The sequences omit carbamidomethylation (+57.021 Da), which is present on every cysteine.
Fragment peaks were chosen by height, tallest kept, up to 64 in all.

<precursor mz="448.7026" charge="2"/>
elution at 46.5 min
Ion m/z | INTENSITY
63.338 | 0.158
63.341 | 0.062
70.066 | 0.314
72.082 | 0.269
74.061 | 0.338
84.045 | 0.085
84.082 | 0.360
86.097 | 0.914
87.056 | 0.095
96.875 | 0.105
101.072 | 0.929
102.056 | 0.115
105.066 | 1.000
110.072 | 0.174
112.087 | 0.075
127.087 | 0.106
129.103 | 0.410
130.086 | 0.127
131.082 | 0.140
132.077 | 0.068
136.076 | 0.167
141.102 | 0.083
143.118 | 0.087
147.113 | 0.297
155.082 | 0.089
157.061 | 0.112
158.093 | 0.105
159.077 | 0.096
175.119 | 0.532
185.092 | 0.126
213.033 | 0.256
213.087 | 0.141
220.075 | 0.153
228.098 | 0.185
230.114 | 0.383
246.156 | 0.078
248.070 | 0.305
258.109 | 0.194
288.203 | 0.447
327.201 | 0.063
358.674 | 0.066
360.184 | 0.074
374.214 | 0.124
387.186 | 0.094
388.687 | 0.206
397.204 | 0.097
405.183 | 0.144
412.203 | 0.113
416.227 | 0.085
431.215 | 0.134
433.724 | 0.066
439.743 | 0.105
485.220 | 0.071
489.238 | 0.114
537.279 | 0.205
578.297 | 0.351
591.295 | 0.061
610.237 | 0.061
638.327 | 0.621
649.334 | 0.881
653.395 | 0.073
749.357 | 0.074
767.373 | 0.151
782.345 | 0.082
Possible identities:
1. SCAGCTIK - almost certain
Chemical formula: C34H61N11O13S2
Monoisotopic mass: 895.3892 Da
Mass error: +1.6 ppm
Bonds covered: 4 of 7
Neutral mass: 895.391 Da
Order not shown by the fragments: G4-I7
Assignments:
86.097: Imm-L/I
649.334: y6
129.103: y1-H2O
84.082: Imm-K-NH3
578.297: y5
74.061: Imm-T
248.070: b2
147.113: y1
220.075: a2
405.183: y7++
130.086: y1-NH3

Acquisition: Protease used: trypsin. The instrument in this experiment was Q Exactive; ions were fragmented by HCD.